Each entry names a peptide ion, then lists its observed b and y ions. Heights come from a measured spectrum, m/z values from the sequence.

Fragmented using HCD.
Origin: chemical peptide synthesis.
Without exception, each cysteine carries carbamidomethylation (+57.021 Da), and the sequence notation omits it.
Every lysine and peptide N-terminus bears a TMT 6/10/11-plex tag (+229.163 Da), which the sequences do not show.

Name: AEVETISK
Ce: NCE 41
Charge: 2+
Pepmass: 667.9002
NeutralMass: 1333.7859
ms2:
  - MZ: 430.250
    I: 1000
    ion: "b2"
  - MZ: 658.361
    I: 800
    ion: "b4"
  - MZ: 463.308
    I: 750
    ion: "y2"
  - MZ: 759.409
    I: 550
    ion: "b5"
  - MZ: 376.276
    I: 490
    ion: "y1"
  - MZ: 301.207
    I: 470
    ion: "b1"
  - MZ: 529.318
    I: 450
    ion: "b3"
  - MZ: 677.440
    I: 390
    ion: "y4"
  - MZ: 806.482
    I: 250
    ion: "y5"
  - MZ: 872.493
    I: 250
    ion: "b6"
  - MZ: 576.392
    I: 230
    ion: "y3"
  - MZ: 905.551
    I: 220
    ion: "y6"
  - MZ: 959.525
    I: 110
    ion: "b7"
  - MZ: 1034.593
    I: 110
    ion: "y7"

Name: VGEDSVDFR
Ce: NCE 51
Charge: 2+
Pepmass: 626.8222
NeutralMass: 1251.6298
ms2:
  - MZ: 322.187
    I: 1000
    ion: "y2"
  - MZ: 175.119
    I: 790
    ion: "y1"
  - MZ: 630.330
    I: 380
    ion: "b4"
  - MZ: 329.239
    I: 140
    ion: "b1"
  - MZ: 515.303
    I: 120
    ion: "b3"
  - MZ: 386.260
    I: 100
    ion: "b2"
  - MZ: 717.362
    I: 60
    ion: "b5"
  - MZ: 623.315
    I: 40
    ion: "y5"
  - MZ: 437.214
    I: 10
    ion: "y3"

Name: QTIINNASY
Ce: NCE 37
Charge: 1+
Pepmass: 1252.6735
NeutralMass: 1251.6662
ms2:
  - MZ: 459.276
    I: 1000
    ion: "b2"
  - MZ: 572.361
    I: 650
    ion: "b3"
  - MZ: 358.229
    I: 520
    ion: "b1"
  - MZ: 685.445
    I: 270
    ion: "b4"
  - MZ: 799.488
    I: 230
    ion: "b5"
  - MZ: 913.530
    I: 190
    ion: "b6"
  - MZ: 984.568
    I: 40
    ion: "b7"

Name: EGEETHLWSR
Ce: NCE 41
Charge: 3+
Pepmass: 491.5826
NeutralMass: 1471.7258
ms2:
  - MZ: 561.314
    I: 1000
    ion: "y4"
  - MZ: 674.319
    I: 860
    ion: "b4"
  - MZ: 545.277
    I: 840
    ion: "b3"
  - MZ: 448.230
    I: 800
    ion: "y3"
  - MZ: 175.119
    I: 530
    ion: "y1"
  - MZ: 775.367
    I: 440
    ion: "b5"
  - MZ: 416.234
    I: 260
    ion: "b2"
  - MZ: 359.213
    I: 250
    ion: "b1"
  - MZ: 698.373
    I: 210
    ion: "y5"
  - MZ: 262.151
    I: 200
    ion: "y2"
  - MZ: 349.690
    I: 120
    ion: "y5++"
  - MZ: 456.717
    I: 70
    ion: "b6++"
  - MZ: 799.421
    I: 70
    ion: "y6"
  - MZ: 928.464
    I: 30
    ion: "y7"
  - MZ: 1114.528
    I: 30
    ion: "y9"
  - MZ: 400.214
    I: 20
    ion: "y6++"
  - MZ: 912.426
    I: 20
    ion: "b6"

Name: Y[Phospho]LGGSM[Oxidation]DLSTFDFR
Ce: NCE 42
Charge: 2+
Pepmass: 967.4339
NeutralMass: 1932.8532
ms2:
  - MZ: 322.187
    I: 1000
    ion: "y2"
  - MZ: 473.200
    I: 290
    ion: "b1"
  - MZ: 175.119
    I: 220
    ion: "y1"
  - MZ: 885.446
    I: 110
    ion: "y7"
  - MZ: 700.327
    I: 70
    ion: "b4"
  - MZ: 586.284
    I: 60
    ion: "b2"
  - MZ: 643.305
    I: 60
    ion: "b3"
  - MZ: 437.214
    I: 30
    ion: "y3"
  - MZ: 584.283
    I: 30
    ion: "y4"
  - MZ: 787.359
    I: 30
    ion: "b5"
  - MZ: 685.330
    I: 20
    ion: "y5"
  - MZ: 772.362
    I: 20
    ion: "y6"
  - MZ: 1000.473
    I: 20
    ion: "y8"
  - MZ: 1049.421
    I: 20
    ion: "b7"

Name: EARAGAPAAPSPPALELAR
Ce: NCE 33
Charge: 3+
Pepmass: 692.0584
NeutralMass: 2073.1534
ms2:
  - MZ: 769.457
    I: 1000
    ion: "y7"
  - MZ: 433.758
    I: 836
    ion: "y8++"
  - MZ: 866.509
    I: 727
    ion: "y8"
  - MZ: 1050.594
    I: 709
    ion: "y10"
  - MZ: 512.790
    I: 618
    ion: "b9++"
  - MZ: 953.537
    I: 545
    ion: "b8"
  - MZ: 604.833
    I: 527
    ion: "b11++"
  - MZ: 477.274
    I: 491
    ion: "y9++"
  - MZ: 175.119
    I: 382
    ion: "y1"
  - MZ: 1024.574
    I: 364
    ion: "b9"
  - MZ: 385.232
    I: 291
    ion: "y7++"
  - MZ: 858.481
    I: 273
    ion: "y18++"
  - MZ: 737.404
    I: 236
    ion: "b14++"
  - MZ: 441.753
    I: 218
    ion: "b7++"
  - MZ: 672.404
    I: 218
    ion: "y6"
  - MZ: 561.319
    I: 200
    ion: "y11++"
  - MZ: 1208.658
    I: 164
    ion: "b11"
  - MZ: 601.367
    I: 146
    ion: "y5"
  - MZ: 393.227
    I: 127
    ion: "b6++"
  - MZ: 1121.626
    I: 127
    ion: "b10"
  - MZ: 1289.721
    I: 127
    ion: "y13"
  - MZ: 785.447
    I: 109
    ion: "b6"
  - MZ: 488.283
    I: 91
    ion: "y4"
  - MZ: 293.679
    I: 73
    ion: "b3++"
  - MZ: 793.946
    I: 73
    ion: "b15++"
  - MZ: 950.528
    I: 73
    ion: "b18++"
  - MZ: 1192.668
    I: 73
    ion: "y12"
  - MZ: 246.156
    I: 55
    ion: "y2"
  - MZ: 357.708
    I: 55
    ion: "b5++"
  - MZ: 653.359
    I: 55
    ion: "b12++"
  - MZ: 430.250
    I: 36
    ion: "b2"
  - MZ: 525.801
    I: 36
    ion: "y10++"
  - MZ: 586.351
    I: 36
    ion: "b3"
  - MZ: 701.886
    I: 36
    ion: "b13++"
  - MZ: 714.410
    I: 36
    ion: "b5"
  - MZ: 882.500
    I: 36
    ion: "b7"
  - MZ: 596.838
    I: 18
    ion: "y12++"
  - MZ: 915.010
    I: 18
    ion: "b17++"
  - MZ: 1417.780
    I: 18
    ion: "y15"
  - MZ: 1488.817
    I: 18
    ion: "y16"